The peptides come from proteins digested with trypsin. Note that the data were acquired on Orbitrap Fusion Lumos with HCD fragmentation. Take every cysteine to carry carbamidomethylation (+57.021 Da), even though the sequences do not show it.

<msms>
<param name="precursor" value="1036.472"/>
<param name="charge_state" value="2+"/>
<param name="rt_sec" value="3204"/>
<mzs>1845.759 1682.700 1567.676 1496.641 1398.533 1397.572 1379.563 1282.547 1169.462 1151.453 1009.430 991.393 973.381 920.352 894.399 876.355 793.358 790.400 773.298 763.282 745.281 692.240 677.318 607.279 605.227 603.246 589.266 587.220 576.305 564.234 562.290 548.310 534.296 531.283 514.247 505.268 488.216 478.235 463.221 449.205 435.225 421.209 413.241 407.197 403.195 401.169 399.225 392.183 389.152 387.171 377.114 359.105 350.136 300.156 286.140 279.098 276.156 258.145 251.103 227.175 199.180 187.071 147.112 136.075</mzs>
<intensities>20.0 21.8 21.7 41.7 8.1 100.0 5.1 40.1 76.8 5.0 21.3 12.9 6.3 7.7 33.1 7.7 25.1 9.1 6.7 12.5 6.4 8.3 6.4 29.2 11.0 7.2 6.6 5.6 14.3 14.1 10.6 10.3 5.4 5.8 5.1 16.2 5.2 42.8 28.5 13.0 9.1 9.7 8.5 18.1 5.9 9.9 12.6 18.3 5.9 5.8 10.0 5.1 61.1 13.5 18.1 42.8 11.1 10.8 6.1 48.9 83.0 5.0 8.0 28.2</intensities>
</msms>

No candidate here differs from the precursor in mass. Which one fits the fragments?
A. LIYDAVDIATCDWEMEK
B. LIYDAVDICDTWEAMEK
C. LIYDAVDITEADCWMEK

Answer: B
Series b and y, matched ions: 14 for A, 19 for B and 14 for C.

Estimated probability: 99%
Fragment matches: 147.11 [y1], 276.16 [y2], 407.20 [y3], 478.24 [y4], 607.28 [y5], 793.36 [y6], 894.40 [y7], 1009.43 [y8], 1169.46 [y9], 1282.55 [y10], 1397.57 [y11], 1496.64 [y12], 1567.68 [y13], 1682.70 [y14], 1845.76 [y15], 227.18 [b2], 505.27 [b4], 576.31 [b5], 790.40 [b7], 258.15 [y2-H2O], 589.27 [y5-H2O], 1151.45 [y9-H2O], 1379.56 [y11-H2O], 199.18 [a2], 548.31 [a5], 187.07 [int DA], 251.10 [int YD-CO], 279.10 [int YD], 286.14 [int DAV], 350.14 [int YDA], 359.11 [int CDT-H2O], 377.11 [int CDT], 389.15 [int DIC], 392.18 [int IYD], 399.23 [int AVDI], 401.17 [int DAVD], 449.21 [int YDAV], 463.22 [int IYDA], 488.22 [int VDIC], 136.08 [immonium Y]